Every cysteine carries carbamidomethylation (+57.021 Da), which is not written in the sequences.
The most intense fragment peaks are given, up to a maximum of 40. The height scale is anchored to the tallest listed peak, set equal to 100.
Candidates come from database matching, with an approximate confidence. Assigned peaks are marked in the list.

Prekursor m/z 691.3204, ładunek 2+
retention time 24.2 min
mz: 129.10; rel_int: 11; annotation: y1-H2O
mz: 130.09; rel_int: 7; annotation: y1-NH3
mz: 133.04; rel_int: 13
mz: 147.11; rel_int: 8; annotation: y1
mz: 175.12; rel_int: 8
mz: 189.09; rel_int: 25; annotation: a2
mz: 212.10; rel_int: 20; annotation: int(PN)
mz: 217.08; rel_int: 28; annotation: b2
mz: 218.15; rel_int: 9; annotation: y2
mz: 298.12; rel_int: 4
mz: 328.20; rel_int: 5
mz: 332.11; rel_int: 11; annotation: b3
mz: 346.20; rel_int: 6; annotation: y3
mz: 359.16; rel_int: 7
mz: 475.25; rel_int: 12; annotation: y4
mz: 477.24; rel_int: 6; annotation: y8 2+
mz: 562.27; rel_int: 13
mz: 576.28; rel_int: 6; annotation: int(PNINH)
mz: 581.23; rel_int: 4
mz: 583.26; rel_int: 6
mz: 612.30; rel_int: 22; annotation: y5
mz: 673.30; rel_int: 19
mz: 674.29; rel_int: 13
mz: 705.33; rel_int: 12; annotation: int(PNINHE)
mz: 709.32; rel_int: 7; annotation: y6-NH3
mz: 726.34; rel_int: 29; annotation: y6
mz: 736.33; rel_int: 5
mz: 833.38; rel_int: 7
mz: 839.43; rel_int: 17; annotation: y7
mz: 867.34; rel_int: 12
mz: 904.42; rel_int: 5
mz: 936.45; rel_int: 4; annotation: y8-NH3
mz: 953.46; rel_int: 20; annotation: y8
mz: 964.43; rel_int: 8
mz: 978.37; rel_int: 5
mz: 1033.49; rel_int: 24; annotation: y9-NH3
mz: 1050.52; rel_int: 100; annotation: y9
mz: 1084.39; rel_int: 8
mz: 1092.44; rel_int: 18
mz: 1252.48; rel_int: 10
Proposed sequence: SEDPNINHEQAK
Posterior probability: 0.99
Modifications: none | Chemical formula: C56H88N18O23 | Calculated monoisotopic mass: 1380.6270 Da | Precursor mass error: -0.5 ppm | Intensity explained: 69% | Residues the ladder does not order: S1-E2

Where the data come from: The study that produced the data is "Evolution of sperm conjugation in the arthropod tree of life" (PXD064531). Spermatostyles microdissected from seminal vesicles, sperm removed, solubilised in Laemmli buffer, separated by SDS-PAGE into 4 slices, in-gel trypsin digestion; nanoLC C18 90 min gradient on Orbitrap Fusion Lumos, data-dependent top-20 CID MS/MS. Sample details: organism: Cuerna striata; material: spermatostyles (pooled from several males); extract: SDS-PAGE gel slice, in-gel tryptic digest; fraction: gel slice 4. The protease used was trypsin. Instrument = Orbitrap Fusion Lumos.